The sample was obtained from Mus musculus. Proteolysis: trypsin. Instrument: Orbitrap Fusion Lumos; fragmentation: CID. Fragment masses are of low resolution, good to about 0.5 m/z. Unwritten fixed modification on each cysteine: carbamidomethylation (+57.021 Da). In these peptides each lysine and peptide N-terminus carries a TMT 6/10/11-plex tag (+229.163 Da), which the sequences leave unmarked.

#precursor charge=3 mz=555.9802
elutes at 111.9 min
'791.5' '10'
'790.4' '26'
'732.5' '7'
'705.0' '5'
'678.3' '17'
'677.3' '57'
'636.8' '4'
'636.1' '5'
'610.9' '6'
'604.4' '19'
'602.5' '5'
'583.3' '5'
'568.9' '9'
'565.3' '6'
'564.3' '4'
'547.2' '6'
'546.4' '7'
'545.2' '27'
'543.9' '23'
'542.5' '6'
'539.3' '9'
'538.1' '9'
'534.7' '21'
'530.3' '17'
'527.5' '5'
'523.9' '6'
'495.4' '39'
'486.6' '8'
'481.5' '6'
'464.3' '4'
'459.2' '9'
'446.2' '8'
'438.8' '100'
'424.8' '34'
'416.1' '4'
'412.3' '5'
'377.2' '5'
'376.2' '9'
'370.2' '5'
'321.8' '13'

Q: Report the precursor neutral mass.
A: (m/z − 1.00728) × 3 = 1664.919 Da.

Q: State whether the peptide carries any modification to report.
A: No.

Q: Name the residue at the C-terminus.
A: Arginine (R)

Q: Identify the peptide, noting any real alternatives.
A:
1. SEVPPHIFAVANR | almost certain, 99%

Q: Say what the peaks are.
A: 459.2 is y4, 530.3 is y5, 677.3 is y6, 790.4 is y7, 464.3 is y8^2, 610.9 is y11^2, 446.2 is b2, 545.2 is b3, 321.8 is b4^2, 438.8 is b6^2, 495.4 is b7^2, 568.9 is b8^2, 604.4 is b9^2, 546.4 is b3+i, 678.3 is y6+i, 791.5 is y7+i

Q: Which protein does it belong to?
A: Myosin, heavy chain 15 (Myh15, E9Q264), residues 145 to 157.

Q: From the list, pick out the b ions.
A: b2, b3, b4, b6, b7, b8 and b9.

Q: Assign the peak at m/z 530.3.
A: Assignment for m/z 530.3: y5, i.e. the last 5 residues (AVANR), charge 1+.